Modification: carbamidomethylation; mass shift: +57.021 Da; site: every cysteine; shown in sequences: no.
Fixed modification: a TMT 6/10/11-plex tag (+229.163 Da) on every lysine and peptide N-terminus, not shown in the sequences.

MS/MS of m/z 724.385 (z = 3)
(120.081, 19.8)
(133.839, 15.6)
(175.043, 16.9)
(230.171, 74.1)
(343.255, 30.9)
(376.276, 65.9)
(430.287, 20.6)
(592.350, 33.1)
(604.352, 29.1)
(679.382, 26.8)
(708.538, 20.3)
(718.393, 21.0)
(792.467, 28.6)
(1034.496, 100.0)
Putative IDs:
  SSSLNSNDVFVLSTDK	90%
PTMs: only the fixed ones
Calculated mass: 2170.1523 Da
Share of listed intensity explained: 79%
Backbone bonds with an ion: 7 of 15
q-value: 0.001
Protein: Villin-1 (vil1, F1QVU3)
Residues: 539-554
Order not shown by the fragments: S1-L4, S6-D8, V9-V11, T14-D15
Peak annotations: immonium F 120.081, cleaved tag 230.171, y1 376.276, y3 592.350, b4 604.352, y4 679.382, b5 718.393, y5 792.467, b8 1034.496

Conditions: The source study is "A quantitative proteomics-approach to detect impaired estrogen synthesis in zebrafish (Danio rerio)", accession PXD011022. organism=Danio rerio. Experimental condition: material: liver; time: 21 days exposure. Protease for the digest: trypsin. The mass spectrometer was Q Exactive.